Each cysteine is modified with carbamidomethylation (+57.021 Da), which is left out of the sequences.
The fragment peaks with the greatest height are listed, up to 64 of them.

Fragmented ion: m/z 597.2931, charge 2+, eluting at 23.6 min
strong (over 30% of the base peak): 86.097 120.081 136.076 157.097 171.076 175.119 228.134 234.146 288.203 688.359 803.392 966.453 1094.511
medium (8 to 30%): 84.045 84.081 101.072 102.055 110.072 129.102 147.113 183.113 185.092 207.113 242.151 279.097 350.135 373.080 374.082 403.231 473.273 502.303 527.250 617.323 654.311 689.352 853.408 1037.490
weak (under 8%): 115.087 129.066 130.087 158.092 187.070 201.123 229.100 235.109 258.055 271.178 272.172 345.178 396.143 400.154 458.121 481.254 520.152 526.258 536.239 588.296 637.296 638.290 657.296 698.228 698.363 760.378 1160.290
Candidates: {"VGAYDADVDIR": 0.99}
Modifications: none; Chemical formula: C51H80N14O19; Theoretical neutral mass: 1192.5724 Da; Mass error: -0.6 ppm; Backbone bonds with an ion: 10 of 10; Observed mass: 1192.572 Da
Fragment annotation:
86.097	Imm-L/I
101.072	GA-CO internal
129.066	GA internal
129.102	a2
136.076	Imm-Y
157.097	b2
158.092	y1-NH3
175.119	y1
187.070	DA internal
207.113	AY-CO internal
228.134	b3
235.109	AY internal
271.178	y2-NH3
279.097	YD internal
288.203	y2
350.135	AYD internal
403.231	y3
502.303	y4
588.296	p-H2O 2+
617.323	y5
688.359	y6
803.392	y7
966.453	y8
1037.490	y9
1094.511	y10

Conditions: Sample origin: Homo sapiens. Fragmentation | HCD.